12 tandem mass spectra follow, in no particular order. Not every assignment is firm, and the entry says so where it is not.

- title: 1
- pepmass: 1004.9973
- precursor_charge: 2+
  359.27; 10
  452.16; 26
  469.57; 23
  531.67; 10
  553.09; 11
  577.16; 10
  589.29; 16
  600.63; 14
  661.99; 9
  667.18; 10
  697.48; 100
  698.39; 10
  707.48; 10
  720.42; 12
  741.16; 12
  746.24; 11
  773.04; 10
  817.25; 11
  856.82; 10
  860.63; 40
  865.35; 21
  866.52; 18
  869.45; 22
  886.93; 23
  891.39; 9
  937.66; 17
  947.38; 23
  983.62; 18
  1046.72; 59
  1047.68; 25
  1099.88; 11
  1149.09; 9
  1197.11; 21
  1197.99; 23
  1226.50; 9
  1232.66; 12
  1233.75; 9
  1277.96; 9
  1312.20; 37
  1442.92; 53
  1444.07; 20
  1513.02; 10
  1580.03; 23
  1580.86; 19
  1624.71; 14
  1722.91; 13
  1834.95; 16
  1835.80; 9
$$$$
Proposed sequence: AVQS[Phospho]TPLWADYPGLAALR (prob. 60%); or AVQST[Phospho]PLWADYPGLAALR (prob. 40%)
Peak identities for the first candidate: y3 359.27, y6 600.63, y7 697.48, y7 M+1 698.39, y8 860.63, y10 1046.72, y10 M+1 1047.68, y11 1232.66, y11 M+1 1233.75, y13 1442.92, y13 M+1 1444.07, b14 1580.03, b14 M+1 1580.86, b17 1834.95, b17 M+1 1835.80

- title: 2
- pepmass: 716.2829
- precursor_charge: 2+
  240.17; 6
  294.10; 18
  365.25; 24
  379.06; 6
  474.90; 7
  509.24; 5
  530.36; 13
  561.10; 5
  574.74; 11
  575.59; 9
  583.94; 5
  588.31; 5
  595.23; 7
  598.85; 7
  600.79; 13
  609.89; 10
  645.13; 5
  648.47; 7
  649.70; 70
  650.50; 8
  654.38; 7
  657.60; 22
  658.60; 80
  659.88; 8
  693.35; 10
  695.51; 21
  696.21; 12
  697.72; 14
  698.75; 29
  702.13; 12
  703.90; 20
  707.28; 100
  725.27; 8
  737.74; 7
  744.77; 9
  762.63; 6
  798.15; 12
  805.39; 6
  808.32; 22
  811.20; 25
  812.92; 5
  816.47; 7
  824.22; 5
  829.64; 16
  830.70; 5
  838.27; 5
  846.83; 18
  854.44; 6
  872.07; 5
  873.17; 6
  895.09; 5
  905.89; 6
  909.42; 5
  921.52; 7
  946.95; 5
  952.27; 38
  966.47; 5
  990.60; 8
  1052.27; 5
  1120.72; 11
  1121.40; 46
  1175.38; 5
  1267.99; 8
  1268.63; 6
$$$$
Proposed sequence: QQSS[Phospho]IDT[Phospho]FAFK (prob. 55%); or QQS[Phospho]SIDT[Phospho]FAFK (prob. 45%)
Peak identities for the first candidate: b2-NH3 240.17, y2 294.10, y3 365.25, y9++ 588.31, y5-H3PO4 595.23, y5 693.35, parent-H2O++ 707.28, y6 808.32, y7 921.52, y8-H3PO4 990.60, b9-NH3 1121.40, y9 1175.38

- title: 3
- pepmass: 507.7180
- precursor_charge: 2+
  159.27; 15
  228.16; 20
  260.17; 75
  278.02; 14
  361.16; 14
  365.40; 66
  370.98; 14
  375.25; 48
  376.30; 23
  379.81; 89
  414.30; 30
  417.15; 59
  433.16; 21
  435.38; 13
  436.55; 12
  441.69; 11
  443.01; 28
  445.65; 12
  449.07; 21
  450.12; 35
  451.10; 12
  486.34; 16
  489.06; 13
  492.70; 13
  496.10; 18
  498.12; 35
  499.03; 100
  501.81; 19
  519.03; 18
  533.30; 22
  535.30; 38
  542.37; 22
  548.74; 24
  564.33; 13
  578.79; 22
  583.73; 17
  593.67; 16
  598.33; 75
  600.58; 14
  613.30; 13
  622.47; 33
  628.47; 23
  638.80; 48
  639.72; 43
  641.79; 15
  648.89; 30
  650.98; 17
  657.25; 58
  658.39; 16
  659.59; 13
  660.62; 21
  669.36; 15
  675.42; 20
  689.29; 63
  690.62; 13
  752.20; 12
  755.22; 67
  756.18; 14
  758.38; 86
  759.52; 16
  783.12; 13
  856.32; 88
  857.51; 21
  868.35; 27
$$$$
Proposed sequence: SAS[Phospho]WQDLK (prob. 99%)
Elemental formula: C41H64N11O17P | Theoretical neutral mass: 1013.4219 Da | Error: -0.5 ppm | Share of listed intensity explained: 41% | Residues whose order the peaks leave open: S1-A2, W4-Q5
Peak identities: b3-H3PO4 228.16, y2 260.17, y3 375.25, y6-H3PO4++ 379.81, parent-H2O++ 499.03, b6-H3PO4 657.25, b6-H3PO4 M+1 658.39, y5 689.29, b6 755.22, b6 M+1 756.18, y6-H3PO4 758.38, y6-H3PO4 M+1 759.52, y6 856.32, y6 M+1 857.51, b7 868.35

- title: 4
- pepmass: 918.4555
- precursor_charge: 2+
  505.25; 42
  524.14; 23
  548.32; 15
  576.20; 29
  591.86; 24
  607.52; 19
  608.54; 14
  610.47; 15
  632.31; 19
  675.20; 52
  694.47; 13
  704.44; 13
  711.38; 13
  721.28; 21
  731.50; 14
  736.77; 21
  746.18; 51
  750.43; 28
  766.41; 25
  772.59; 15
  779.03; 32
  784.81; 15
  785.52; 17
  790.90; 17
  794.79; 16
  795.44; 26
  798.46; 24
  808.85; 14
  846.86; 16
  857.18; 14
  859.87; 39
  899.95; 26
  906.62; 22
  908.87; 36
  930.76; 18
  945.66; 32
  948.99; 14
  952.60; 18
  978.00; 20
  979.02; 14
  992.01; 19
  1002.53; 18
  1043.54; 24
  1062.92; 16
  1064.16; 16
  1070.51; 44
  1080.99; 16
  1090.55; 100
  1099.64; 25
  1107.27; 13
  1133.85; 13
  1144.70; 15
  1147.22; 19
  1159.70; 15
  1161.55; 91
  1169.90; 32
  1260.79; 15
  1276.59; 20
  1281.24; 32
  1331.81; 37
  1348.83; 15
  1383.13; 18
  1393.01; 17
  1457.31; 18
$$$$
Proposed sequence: [Gln->pyro-Glu]-QPAGPAAVAPAGVNLQS[Phospho]PK (prob. 90%)
Elemental formula: C78H127N22O27P | Theoretical neutral mass: 1834.8979 Da | Error: -0.8 ppm | Share of listed intensity explained: 36% | Residues whose order the peaks leave open: Q1-A3, P5-A6, P10-V13, N14-K19
Peak identities: b6 505.25, a7 548.32, b7 576.20, b8 675.20, b9 746.18, y15++ 750.43, y6 766.41, y16++ 779.03, b13 1070.51, y10 1090.55, y11 1161.55, y12 1260.79, y13 1331.81

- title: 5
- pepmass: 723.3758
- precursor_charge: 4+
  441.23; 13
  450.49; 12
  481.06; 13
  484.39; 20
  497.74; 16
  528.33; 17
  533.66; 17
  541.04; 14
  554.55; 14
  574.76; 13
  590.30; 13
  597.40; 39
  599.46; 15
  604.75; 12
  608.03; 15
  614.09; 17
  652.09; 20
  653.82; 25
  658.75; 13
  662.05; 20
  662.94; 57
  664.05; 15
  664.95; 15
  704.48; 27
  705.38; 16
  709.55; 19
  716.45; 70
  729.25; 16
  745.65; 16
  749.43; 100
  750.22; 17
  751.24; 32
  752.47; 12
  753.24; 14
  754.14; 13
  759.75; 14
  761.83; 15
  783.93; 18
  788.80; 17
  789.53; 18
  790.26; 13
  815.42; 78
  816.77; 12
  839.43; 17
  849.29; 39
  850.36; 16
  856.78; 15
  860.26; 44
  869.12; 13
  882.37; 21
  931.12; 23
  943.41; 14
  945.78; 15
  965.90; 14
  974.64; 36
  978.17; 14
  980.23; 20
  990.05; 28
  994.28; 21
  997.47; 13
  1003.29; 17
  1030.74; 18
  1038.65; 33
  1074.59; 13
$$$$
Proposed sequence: RTAS[Phospho]TVGQLALQQAAAAAASGAVAPATASAK (prob. 45%); or RT[Phospho]ASTVGQLALQQAAAAAASGAVAPATASAK (prob. 25%); or RTAST[Phospho]VGQLALQQAAAAAASGAVAPATASAK (prob. 25%)
Peak identities for the first candidate: b10-H3PO4++ 484.39, b11-H3PO4++ 541.04, b5 597.40, b14-H3PO4++ 704.48, y8 716.45, y18++ 729.25, y9 815.42, b17++ 860.26, b19++ 931.12, y11 943.41, b20++ 974.64, b21++ 1003.29, y12 1030.74, b22++ 1038.65, b24-H3PO4++ 1074.59

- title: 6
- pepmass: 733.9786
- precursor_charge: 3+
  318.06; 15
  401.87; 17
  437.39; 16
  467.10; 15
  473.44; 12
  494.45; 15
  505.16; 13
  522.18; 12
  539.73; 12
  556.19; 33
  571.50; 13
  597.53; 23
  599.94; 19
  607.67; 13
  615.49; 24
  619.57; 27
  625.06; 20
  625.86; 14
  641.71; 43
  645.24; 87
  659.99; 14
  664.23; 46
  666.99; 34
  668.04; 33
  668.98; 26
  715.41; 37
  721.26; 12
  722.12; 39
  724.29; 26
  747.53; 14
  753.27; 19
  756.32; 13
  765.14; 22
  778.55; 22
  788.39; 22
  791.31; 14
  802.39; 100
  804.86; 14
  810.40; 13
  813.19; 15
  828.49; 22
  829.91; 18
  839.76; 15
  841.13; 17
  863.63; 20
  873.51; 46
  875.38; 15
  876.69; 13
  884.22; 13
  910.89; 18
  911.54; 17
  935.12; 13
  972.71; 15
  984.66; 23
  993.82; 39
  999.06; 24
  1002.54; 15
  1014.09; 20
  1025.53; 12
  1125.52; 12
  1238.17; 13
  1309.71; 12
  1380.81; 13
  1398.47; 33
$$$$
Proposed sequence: TY[Phospho]TFC[Carbamidomethyl]GTPGYVAPENVMGR (prob. 50%); or TYT[Phospho]FC[Carbamidomethyl]GTPGYVAPENVMGR (prob. 20%); or T[Phospho]YTFC[Carbamidomethyl]GTPGYVAPENVMGR (prob. 10%); or TYTFC[Carbamidomethyl]GT[Phospho]PGYVAPENVMGR (prob. 5%)
Peak identities for the first candidate: y7++ 401.87, y8++ 437.39, y12++ 645.24, b11++ 664.23, y14-H2O++ 715.41, y14++ 724.29, b5 753.27, y7 802.39, b6 810.40, b14++ 813.19, y8 873.51, b12 1398.47

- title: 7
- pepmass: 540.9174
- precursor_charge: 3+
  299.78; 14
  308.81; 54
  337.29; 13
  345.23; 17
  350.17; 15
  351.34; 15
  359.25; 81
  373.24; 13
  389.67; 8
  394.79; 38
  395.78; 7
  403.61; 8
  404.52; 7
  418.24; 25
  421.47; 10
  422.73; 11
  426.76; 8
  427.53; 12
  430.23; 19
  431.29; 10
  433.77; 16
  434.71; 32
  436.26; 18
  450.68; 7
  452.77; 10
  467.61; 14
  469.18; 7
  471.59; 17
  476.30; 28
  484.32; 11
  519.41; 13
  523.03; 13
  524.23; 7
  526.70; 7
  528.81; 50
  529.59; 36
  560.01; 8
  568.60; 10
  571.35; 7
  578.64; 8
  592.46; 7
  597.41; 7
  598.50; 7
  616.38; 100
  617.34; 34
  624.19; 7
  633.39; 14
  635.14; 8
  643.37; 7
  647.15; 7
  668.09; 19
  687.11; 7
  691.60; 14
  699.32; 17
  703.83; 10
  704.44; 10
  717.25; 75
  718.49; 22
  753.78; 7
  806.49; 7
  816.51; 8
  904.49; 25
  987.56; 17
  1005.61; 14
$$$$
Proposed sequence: STS[Phospho]LQHAVTPTQDR (prob. 60%); or ST[Phospho]SLQHAVTPTQDR (prob. 25%); or S[Phospho]TSLQHAVTPTQDR (prob. 15%)
Peak identities for the first candidate: y5++ 308.81, y6++ 359.25, y3 418.24, y11+++ 422.73, b8++ 452.77, b4 469.18, y4 519.41, b5 597.41, y5 616.38, y5 M+1 617.34, y11++ 633.39, y12-H3PO4++ 668.09, y6-H2O 699.32, y6 or y12++ 717.25, b8-H3PO4 806.49, y7 816.51, b8 904.49, b9 1005.61

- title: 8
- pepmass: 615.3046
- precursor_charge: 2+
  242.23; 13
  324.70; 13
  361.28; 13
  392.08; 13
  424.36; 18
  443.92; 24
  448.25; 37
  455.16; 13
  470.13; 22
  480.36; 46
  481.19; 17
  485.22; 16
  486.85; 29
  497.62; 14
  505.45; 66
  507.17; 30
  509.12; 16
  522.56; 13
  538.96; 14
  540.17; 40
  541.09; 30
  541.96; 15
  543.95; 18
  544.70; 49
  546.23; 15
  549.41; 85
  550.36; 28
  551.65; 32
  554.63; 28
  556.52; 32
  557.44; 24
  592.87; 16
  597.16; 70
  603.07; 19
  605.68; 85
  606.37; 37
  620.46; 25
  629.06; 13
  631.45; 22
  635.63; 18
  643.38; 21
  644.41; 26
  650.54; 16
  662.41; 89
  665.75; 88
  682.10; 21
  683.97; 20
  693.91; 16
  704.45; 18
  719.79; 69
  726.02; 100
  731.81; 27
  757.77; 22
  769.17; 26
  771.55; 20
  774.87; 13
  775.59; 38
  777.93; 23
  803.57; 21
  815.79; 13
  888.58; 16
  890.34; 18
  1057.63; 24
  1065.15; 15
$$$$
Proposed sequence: TAS[Phospho]DLLTSTIK (prob. 85%); or T[Phospho]ASDLLTSTIK (prob. 10%)
Elemental formula: C49H89N12O22P | Theoretical neutral mass: 1228.5952 Da | Error: -0.4 ppm | Share of listed intensity explained: 26% | Residues whose order the peaks leave open: T1-A2, S3-D4, T9-K11
Peak identities for the first candidate: b3-H3PO4 or y2-H2O 242.23, y3 361.28, y4 448.25, b4 455.16, b5-H3PO4 470.13, y9-H3PO4++ 480.36, y5 549.41, y5 M+1 550.36, parent-H2O++ 606.37, y6-H2O 644.41, y6 662.41, b8-H3PO4 771.55, y7 775.59, y9 1057.63

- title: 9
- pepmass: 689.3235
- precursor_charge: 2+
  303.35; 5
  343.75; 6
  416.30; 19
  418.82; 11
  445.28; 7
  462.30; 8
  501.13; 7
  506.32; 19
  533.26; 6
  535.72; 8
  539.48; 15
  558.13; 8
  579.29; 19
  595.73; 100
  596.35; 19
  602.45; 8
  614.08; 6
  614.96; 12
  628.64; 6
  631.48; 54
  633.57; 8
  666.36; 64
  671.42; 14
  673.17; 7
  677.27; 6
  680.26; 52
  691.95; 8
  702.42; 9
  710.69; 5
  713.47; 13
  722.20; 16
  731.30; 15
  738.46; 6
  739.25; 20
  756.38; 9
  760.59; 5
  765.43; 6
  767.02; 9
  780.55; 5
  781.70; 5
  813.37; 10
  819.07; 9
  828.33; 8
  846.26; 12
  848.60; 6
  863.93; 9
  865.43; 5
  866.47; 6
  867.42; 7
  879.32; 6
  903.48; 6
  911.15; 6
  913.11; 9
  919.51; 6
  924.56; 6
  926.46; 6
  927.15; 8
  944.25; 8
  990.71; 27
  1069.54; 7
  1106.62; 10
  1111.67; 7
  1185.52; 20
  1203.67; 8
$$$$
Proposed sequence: ATVSSS[Phospho]VSYLQR (prob. 35%); or ATVS[Phospho]SSVSYLQR (prob. 30%); or ATVSS[Phospho]SVSYLQR (prob. 25%); or AT[Phospho]VSSSVSYLQR (prob. 10%)
Peak identities for the first candidate: y2 303.35, y3 416.30, y4 579.29, y5 666.36, parent-H2O++ 680.26, y6 765.43, b9-H2O 944.25, y9 1106.62, b11-H2O 1185.52, b11 1203.67

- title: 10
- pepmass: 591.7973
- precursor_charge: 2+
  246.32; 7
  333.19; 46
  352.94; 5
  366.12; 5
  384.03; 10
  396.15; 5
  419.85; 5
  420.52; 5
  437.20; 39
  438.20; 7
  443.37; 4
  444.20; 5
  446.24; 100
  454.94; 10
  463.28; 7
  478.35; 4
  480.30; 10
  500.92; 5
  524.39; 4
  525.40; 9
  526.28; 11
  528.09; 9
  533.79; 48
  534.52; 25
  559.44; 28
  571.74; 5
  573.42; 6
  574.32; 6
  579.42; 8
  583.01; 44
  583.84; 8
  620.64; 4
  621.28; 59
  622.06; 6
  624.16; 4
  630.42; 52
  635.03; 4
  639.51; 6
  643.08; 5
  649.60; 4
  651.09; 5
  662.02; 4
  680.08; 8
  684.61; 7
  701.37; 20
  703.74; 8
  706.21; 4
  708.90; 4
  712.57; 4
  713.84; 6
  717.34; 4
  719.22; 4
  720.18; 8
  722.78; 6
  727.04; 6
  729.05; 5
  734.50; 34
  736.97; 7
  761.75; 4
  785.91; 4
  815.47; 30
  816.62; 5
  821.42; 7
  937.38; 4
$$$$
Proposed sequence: S[Phospho]SLNAAILSAR (prob. 65%); or SS[Phospho]LNAAILSAR (prob. 35%)
Peak identities for the first candidate: y3 333.19, y4 446.24, b6-H3PO4 526.28, y5 559.44, parent-H2O++ 583.01, b6 624.16, y6 630.42, y7 701.37, b7-H2O 719.22, y8 815.47, y8 M+1 816.62, b9 937.38

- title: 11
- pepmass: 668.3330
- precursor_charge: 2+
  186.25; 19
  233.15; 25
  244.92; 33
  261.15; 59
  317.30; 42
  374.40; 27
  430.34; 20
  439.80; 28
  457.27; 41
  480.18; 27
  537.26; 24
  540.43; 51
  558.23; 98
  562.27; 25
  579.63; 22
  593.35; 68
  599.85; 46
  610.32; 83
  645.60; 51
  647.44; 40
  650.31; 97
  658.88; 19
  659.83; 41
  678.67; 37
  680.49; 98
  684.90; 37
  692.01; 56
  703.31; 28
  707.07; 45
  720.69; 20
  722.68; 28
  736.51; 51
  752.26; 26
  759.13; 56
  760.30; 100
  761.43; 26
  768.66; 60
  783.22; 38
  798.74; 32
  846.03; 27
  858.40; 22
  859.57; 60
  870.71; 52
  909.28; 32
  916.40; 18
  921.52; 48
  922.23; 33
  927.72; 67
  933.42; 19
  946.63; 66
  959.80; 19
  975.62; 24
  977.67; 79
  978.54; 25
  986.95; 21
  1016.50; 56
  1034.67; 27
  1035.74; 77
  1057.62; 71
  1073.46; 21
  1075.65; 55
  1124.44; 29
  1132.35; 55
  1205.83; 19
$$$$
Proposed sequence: FLESVS[Phospho]YLLGK (prob. 70%); or FLES[Phospho]VSYLLGK (prob. 30%)
Peak identities for the first candidate: y2-H2O 186.25, a2 233.15, b2 261.15, y3 317.30, y4 430.34, y5 593.35, y6 760.30, y7 859.57, b8-H3PO4 921.52, y8 946.63, y9-H3PO4 977.67, y9-H3PO4 M+1 978.54, b9-H3PO4 1034.67, y9 1075.65, b9 1132.35

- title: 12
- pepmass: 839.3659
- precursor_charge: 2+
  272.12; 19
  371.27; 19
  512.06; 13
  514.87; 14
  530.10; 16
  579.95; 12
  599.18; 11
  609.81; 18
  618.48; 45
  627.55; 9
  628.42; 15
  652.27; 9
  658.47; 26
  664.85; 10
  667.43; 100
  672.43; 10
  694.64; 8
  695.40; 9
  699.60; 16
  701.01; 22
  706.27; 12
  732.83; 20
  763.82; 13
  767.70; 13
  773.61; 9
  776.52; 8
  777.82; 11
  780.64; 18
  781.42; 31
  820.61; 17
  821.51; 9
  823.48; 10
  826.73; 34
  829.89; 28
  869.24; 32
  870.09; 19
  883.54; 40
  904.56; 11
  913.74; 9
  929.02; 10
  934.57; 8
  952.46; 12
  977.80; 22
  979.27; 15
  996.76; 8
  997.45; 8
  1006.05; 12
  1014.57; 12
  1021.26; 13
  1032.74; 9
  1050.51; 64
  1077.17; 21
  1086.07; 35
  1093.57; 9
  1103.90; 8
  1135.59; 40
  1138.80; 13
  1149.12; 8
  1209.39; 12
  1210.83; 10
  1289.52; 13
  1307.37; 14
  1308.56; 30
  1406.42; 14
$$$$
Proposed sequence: YT[Phospho]PSVS[Phospho]PSASAVVPR (prob. 95%)
Elemental formula: C67H110N18O28P2 | Theoretical neutral mass: 1676.7212 Da | Error: -2.4 ppm | Share of listed intensity explained: 38% | Residues whose order the peaks leave open: Y1-T2, P3-V5, P7-S8, A9-V12, P14-R15
Peak identities: y2 272.12, y3 371.27, b5-H3PO4 530.10, y13-H3PO4++ 618.48, y6 or b5 628.42, y13++ 667.43, y7 699.60, y9 883.54, b9-H3PO4 or y10-H3PO4 952.46, b8 979.27, y10 1050.51, y12-H3PO4 1138.80, b12-H2O 1289.52, b12 1307.37, b13-H3PO4 1308.56, b13 1406.42

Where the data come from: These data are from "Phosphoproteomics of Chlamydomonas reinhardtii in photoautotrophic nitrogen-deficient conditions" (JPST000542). Cleavage enzyme: trypsin. Recorded on LTQ Orbitrap. Fragment m/z values are accurate only to about 0.5.